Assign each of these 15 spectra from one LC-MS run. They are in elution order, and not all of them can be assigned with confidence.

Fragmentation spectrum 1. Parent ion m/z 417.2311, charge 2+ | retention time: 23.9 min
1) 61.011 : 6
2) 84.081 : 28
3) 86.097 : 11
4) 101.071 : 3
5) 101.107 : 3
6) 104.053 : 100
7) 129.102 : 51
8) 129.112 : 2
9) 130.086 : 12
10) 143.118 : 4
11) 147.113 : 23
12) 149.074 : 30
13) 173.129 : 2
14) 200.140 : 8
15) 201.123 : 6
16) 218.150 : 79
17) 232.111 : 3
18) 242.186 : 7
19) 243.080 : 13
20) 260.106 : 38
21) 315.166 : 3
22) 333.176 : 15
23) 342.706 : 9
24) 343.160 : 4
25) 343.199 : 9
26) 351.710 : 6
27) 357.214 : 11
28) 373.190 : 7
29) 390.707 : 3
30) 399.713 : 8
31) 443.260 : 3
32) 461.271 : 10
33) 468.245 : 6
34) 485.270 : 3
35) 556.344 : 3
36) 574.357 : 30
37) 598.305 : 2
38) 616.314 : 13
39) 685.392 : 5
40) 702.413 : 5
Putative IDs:
- MQLKDAK: high
Bond coverage: 6 of 6 | Observed mass: 832.448 Da
What each peak is: 84.081 Imm-K-17; 86.097 Imm-L/I; 101.071 Imm-Q; 101.107 Imm-K; 104.053 Imm-M; 129.102 y1-18; 130.086 y1-17; 147.113 y1; 200.140 y2-18; 201.123 y2-17; 218.150 y2; 232.111 a2; 242.186 internal LK; 243.080 b2-17; 260.106 b2; 315.166 y3-18; 333.176 y3; 342.706 y6-18(2+); 343.199 y6-17(2+); 351.710 y6(2+); 357.214 internal LKD; 373.190 b3; 443.260 y4-18; 461.271 y4; 485.270 internal QLKD; 556.344 y5-18; 574.357 y5; 598.305 b5-18; 616.314 b5; 685.392 y6-17; 702.413 y6

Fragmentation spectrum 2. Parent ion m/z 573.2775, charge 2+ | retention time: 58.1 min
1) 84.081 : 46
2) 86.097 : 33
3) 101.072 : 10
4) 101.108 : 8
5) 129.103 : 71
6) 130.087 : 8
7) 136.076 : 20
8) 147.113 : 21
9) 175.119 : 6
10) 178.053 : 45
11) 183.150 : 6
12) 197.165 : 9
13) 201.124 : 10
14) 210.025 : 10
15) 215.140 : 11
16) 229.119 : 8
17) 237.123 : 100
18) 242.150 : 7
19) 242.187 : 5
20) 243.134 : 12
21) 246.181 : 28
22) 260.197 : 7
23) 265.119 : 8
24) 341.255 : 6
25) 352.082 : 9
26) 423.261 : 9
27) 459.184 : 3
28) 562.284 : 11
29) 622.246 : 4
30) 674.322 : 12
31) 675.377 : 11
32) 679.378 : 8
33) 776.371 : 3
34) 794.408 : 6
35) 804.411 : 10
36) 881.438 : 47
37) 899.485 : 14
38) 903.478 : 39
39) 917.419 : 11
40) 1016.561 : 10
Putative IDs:
- TYSDQQYLK: high
Bond coverage: 6 of 8 | Observed mass: 1144.540 Da
What each peak is: 84.081 Imm-K-17; 86.097 Imm-L/I; 101.072 Imm-Q; 101.108 Imm-K; 129.103 y1-18; 130.087 y1-17; 136.076 Imm-Y; 147.113 y1; 237.123 a2; 242.187 y2-18; 260.197 y2; 265.119 b2; 423.261 y3; 459.184 internal SDQQ; 679.378 y5; 794.408 y6; 881.438 y7

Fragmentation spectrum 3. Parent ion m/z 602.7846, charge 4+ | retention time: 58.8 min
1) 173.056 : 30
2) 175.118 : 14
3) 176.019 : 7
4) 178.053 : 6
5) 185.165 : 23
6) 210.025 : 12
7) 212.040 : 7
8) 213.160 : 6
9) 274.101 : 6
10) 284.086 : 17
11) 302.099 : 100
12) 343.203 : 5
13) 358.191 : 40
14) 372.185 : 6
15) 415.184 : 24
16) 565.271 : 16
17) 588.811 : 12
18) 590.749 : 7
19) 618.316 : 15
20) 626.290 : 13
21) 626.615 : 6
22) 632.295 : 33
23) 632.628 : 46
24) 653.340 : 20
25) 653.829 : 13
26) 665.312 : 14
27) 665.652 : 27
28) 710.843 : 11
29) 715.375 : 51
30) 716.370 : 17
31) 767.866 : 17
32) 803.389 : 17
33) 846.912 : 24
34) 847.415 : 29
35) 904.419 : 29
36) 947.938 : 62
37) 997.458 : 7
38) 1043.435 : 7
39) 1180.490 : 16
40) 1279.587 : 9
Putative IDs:
- DGEIVSDSANDERPAHPSAGVER: high
Bond coverage: 15 of 22 | Observed mass: 2407.109 Da
What each peak is: 173.056 b2; 175.118 y1; 185.165 internal IV-28; 213.160 internal IV; 274.101 a3; 284.086 b3-18; 302.099 b3; 358.191 y7(2+); 415.184 b4; 588.811 y11(2+); 618.316 y6; 626.615 b18(3+); 632.295 y18(3+); 632.628 y18(3+) iso1; 653.340 y12(2+); 665.312 y19(3+); 665.652 y19(3+) iso1; 710.843 y13(2+); 715.375 y7; 767.866 y14(2+); 803.389 y15(2+); 846.912 y16(2+); 847.415 y16(2+) iso1; 904.419 y17(2+); 947.938 y18(2+); 997.458 y19(2+)

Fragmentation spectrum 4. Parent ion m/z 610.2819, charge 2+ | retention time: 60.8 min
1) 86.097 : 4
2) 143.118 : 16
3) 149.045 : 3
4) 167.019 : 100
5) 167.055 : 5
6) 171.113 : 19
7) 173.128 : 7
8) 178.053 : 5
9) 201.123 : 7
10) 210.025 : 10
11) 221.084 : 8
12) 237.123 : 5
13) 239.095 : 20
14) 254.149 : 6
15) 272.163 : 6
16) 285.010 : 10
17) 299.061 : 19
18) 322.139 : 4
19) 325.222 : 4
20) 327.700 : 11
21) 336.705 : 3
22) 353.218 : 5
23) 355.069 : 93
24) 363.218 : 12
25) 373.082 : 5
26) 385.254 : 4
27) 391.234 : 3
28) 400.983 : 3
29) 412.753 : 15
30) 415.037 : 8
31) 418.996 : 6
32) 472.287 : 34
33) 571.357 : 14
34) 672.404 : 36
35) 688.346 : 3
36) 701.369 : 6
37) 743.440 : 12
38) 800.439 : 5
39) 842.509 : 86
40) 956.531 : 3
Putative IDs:
- LDESSPMVDAR: low
Observed mass: 1218.549 Da
What each peak is: 86.097 Imm-L/I; 201.123 a2; 688.346 y6

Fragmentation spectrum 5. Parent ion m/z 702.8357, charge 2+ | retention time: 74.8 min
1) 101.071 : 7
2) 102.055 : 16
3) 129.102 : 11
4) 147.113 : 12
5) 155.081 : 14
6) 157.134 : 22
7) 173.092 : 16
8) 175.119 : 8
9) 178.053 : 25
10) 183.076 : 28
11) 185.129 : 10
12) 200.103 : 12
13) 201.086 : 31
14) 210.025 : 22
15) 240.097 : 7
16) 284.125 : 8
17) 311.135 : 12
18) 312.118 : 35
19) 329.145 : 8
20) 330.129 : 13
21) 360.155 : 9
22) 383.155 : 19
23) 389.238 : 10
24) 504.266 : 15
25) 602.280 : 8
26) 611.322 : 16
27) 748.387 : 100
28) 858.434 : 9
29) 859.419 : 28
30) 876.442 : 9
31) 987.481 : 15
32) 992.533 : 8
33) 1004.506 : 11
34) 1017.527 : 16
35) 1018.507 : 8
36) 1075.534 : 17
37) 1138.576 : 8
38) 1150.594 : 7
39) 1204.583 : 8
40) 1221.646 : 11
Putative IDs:
- EAEAQQPFDLEK: high
Bond coverage: 8 of 11 | Observed mass: 1403.657 Da
What each peak is: 101.071 Imm-Q; 102.055 a1; 129.102 y1-18; 147.113 y1; 173.092 a2; 183.076 b2-18; 200.103 internal AQ; 201.086 b2; 311.135 internal EAQ-18; 312.118 b3-18; 329.145 internal EAQ; 330.129 b3; 360.155 internal PFD; 383.155 b4-18; 389.238 y3; 504.266 y4; 602.280 internal PFDLE; 748.387 y6; 858.434 y7-18; 859.419 y7-17; 876.442 y7; 987.481 y8-17; 1004.506 y8; 1075.534 y9; 1204.583 y10

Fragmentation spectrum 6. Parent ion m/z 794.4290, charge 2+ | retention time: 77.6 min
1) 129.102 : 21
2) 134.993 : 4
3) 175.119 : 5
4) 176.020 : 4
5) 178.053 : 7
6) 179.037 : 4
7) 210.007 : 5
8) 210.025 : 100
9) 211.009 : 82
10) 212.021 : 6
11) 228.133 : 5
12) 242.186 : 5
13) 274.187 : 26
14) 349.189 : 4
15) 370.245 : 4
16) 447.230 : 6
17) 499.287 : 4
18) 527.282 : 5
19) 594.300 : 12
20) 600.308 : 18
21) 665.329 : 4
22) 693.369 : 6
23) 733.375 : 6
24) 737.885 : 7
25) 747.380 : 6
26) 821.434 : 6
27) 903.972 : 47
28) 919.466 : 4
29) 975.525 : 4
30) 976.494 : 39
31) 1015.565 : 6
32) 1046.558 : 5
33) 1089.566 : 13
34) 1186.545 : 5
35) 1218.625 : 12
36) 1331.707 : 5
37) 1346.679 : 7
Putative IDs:
- IKQEIGTAFPGGDVR: high
Bond coverage: 10 of 14 | Observed mass: 1586.843 Da
What each peak is: 175.119 y1; 242.186 b2; 274.187 y2; 370.245 b3; 499.287 b4; 600.308 y6; 665.329 y13-17(2+); 737.885 y14(2+); 747.380 y7; 919.466 y9; 976.494 y10; 1089.566 y11; 1218.625 y12; 1346.679 y13

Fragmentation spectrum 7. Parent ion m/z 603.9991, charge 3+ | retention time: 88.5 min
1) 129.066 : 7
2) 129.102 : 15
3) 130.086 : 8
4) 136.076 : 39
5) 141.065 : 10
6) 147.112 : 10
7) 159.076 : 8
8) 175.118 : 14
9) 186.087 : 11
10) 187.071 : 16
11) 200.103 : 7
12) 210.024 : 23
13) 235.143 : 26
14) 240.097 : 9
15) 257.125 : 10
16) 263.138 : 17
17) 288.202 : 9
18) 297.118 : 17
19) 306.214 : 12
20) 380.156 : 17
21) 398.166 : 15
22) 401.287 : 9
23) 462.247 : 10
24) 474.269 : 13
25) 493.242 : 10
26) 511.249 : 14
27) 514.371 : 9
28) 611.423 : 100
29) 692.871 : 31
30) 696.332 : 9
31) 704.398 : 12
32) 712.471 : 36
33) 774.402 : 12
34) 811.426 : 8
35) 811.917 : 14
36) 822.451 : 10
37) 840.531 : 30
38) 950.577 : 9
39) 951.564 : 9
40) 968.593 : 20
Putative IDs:
- EGQTLNAQQQTPLILR: high
Bond coverage: 9 of 15 | Observed mass: 1808.975 Da
What each peak is: 159.076 a2; 175.118 y1; 186.087 internal GQ; 187.071 b2; 200.103 internal AQ; 257.125 internal QQ; 288.202 y2; 297.118 b3-18; 306.214 y5(2+); 398.166 b4-18; 401.287 y3; 511.249 b5-18; 514.371 y4; 611.423 y5; 696.332 b7-18; 712.471 y6; 840.531 y7; 950.577 y8-18; 951.564 y8-17; 968.593 y8

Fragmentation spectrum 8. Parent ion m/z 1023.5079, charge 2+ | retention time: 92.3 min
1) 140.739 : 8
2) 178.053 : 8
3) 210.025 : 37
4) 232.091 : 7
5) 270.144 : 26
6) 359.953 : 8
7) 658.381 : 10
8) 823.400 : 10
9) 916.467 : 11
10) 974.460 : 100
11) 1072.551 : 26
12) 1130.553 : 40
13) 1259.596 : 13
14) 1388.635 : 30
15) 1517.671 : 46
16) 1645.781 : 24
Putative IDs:
- LSSIKEEEGVPEAEEMIR: fairly high
Bond coverage: 6 of 17 | Observed mass: 2045.001 Da
What each peak is: 270.144 b3-18; 658.381 b6; 823.400 y14(2+); 916.467 b8; 974.460 y8; 1072.551 b10; 1130.553 y10; 1259.596 y11; 1388.635 y12; 1517.671 y13; 1645.781 y14

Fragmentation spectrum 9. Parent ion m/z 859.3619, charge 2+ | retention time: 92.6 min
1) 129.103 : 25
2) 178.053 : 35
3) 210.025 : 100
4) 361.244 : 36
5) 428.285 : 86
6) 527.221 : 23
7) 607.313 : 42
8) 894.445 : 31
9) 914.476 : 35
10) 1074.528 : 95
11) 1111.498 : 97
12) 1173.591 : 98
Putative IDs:
- FGGGC[+57.0215]QGC[+57.0215]GMVDMTLK: fairly high
Bond coverage: 4 of 15 | Observed mass: 1716.709 Da
What each peak is: 129.103 y1-18; 361.244 y3; 607.313 y5; 894.445 y8; 1111.498 y10

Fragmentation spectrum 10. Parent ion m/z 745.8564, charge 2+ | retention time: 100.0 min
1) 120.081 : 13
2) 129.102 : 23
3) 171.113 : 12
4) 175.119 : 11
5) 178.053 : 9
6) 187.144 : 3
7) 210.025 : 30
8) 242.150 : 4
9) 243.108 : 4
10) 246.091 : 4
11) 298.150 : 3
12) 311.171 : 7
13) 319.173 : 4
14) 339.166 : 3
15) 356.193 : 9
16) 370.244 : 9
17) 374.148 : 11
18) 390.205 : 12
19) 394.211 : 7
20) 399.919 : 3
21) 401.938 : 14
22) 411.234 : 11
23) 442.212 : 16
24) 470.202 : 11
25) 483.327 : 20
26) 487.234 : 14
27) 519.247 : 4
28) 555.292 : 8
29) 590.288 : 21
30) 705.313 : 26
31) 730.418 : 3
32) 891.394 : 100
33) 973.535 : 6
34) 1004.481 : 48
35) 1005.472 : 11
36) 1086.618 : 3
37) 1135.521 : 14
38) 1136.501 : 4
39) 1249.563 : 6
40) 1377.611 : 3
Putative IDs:
- IGANMIWDAEASGR: high
Bond coverage: 12 of 13 | Observed mass: 1489.698 Da
What each peak is: 171.113 b2; 175.119 y1; 242.150 b3; 243.108 internal GAN; 246.091 internal NM; 319.173 y3; 339.166 b4-17; 356.193 b4; 374.148 internal GANM; 390.205 y4; 470.202 b5-17; 487.234 b5; 519.247 y5; 590.288 y6; 705.313 y7; 891.394 y8; 1004.481 y9; 1135.521 y10; 1249.563 y11; 1377.611 y13

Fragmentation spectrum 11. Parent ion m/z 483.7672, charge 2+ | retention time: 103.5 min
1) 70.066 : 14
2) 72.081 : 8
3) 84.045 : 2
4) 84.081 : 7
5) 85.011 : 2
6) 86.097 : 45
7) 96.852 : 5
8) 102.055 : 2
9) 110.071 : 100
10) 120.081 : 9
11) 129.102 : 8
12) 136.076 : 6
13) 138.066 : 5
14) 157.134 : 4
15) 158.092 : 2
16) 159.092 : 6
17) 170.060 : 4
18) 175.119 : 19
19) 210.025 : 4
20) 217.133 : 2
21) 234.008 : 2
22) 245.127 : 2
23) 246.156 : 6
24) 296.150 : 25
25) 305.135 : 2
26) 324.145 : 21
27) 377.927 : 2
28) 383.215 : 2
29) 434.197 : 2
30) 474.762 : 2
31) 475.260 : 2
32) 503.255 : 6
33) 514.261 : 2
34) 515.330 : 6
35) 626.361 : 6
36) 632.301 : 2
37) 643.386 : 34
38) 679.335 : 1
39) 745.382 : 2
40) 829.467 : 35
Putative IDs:
- HWQNLLR: high
Bond coverage: 5 of 6 | Observed mass: 965.520 Da
What each peak is: 84.045 Imm-Q-17; 86.097 Imm-L/I; 110.071 Imm-H; 158.092 y1-17; 159.092 Imm-W; 175.119 y1; 296.150 a2; 324.145 b2; 434.197 b3-18; 474.762 p-18(2+); 475.260 p-18(2+) iso1; 515.330 y4; 626.361 y5-17; 643.386 y5; 679.335 b5; 829.467 y6

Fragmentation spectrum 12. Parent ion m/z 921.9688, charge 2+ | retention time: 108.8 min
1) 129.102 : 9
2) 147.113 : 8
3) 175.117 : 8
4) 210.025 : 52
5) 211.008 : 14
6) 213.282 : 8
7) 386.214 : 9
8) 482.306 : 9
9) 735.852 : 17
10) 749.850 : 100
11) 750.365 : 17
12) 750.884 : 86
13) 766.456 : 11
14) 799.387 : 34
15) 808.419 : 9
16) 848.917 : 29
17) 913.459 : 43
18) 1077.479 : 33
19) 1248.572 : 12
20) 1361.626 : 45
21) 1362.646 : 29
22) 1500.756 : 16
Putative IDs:
- IDDYRDALDNGLHVVK: fairly high
Bond coverage: 6 of 15 | Observed mass: 1841.923 Da
What each peak is: 129.102 y1-18; 147.113 y1; 482.306 y4; 749.850 b13(2+); 766.456 y7; 799.387 b14(2+); 848.917 b15(2+); 913.459 p-17(2+); 1077.479 b9; 1248.572 b11; 1361.626 b12

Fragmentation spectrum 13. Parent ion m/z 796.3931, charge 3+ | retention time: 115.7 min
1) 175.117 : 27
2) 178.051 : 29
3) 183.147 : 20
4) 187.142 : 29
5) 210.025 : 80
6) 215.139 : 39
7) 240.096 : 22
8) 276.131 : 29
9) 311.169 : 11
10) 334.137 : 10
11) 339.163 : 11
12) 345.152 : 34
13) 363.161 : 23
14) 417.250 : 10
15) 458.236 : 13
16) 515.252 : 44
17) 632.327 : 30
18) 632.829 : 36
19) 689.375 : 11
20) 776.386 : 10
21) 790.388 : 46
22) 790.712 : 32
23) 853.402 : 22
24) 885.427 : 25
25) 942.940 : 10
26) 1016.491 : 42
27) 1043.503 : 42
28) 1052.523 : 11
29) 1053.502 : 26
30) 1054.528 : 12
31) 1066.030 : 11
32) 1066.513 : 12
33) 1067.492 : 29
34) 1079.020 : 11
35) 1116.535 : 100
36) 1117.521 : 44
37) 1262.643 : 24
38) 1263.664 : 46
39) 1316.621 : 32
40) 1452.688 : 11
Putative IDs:
- QQVFDAFVAEGKDVSAYDRNK: fairly high
Bond coverage: 9 of 20 | Observed mass: 2386.157 Da
What each peak is: 240.096 b2-17; 334.137 internal FDA; 339.163 b3-17; 417.250 y3; 515.252 y4-17; 776.386 y14(2+); 790.388 p-18(3+); 790.712 p-17(3+); 853.402 y7; 885.427 y16(2+); 942.940 y17(2+); 1016.491 y18(2+); 1066.030 y19(2+); 1067.492 y9; 1117.521 b10-18; 1452.688 y13

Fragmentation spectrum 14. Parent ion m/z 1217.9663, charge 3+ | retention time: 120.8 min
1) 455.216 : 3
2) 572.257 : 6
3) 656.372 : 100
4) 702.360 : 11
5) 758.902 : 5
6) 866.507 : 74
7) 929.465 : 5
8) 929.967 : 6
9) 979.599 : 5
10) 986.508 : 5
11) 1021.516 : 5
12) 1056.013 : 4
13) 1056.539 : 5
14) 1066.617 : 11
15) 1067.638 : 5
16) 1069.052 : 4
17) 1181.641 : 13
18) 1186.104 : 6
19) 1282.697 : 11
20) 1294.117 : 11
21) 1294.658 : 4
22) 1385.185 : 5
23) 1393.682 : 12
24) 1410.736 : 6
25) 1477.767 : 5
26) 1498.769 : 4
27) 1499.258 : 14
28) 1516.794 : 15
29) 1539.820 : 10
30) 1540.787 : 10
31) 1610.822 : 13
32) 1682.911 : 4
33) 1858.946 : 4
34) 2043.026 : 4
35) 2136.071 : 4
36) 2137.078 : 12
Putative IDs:
- LAEEEKPGAVHLELPEDIAAEQTDSLPIPPSLSR: fairly high
Bond coverage: 13 of 33 | Observed mass: 3650.877 Da
What each peak is: 455.216 internal LPED; 572.257 b5; 656.372 y6; 702.360 b13(2+); 758.902 b14(2+); 866.507 y8; 929.465 b17(2+); 929.967 b17(2+) iso1; 979.599 y9; 1021.516 b19(2+); 1066.617 y10; 1181.641 y11; 1282.697 y12; 1385.185 b26-17(2+); 1393.682 b26(2+); 1410.736 y13; 1498.769 b28(2+); 1499.258 b28(2+) iso1; 1516.794 b14; 1539.820 y14; 1540.787 y29(2+); 1610.822 y15; 2136.071 y20

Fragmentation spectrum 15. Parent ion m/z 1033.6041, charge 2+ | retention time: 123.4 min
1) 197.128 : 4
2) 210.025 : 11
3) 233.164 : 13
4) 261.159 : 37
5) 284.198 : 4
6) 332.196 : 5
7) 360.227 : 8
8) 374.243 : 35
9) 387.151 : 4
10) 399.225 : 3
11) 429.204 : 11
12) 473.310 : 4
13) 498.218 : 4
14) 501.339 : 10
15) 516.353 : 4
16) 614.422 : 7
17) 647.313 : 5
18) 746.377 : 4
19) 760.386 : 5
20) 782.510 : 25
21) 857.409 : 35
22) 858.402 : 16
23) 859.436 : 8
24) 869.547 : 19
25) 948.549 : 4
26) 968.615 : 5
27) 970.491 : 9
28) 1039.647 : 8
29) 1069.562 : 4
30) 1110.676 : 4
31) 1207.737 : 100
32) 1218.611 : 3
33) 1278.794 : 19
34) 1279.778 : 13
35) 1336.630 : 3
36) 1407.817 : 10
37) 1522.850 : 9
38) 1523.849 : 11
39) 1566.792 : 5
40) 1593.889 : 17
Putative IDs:
- LFLVADEAPAAVSPALGLALK: high
Bond coverage: 13 of 20 | Observed mass: 2065.194 Da
What each peak is: 233.164 a2; 261.159 b2; 284.198 internal LVA; 360.227 internal FLV; 374.243 b3; 387.151 internal ADEA; 399.225 internal LVAD; 473.310 b4; 501.339 y5; 614.422 y6; 782.510 y8; 869.547 y9; 968.615 y10; 1039.647 y11; 1110.676 y12; 1207.737 y13; 1407.817 y15; 1522.850 y16; 1523.849 y16 iso1; 1593.889 y17

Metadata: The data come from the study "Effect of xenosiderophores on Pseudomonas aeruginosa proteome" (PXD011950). Taxon: Pseudomonas aeruginosa PAO1. The study asks how Pseudomonas aeruginosa changes its proteome when it senses siderophores made by other microbes (xenosiderophores). PAO1 was grown under iron starvation with or without different xenosiderophores, and cell lysates were analysed by shotgun proteomics in biological triplicates. Experimental condition: strain: PAO1; material: cell lysate; medium: iron-starvation medium. Peptides were produced with trypsin as the protease. Spectra were acquired on Q Exactive.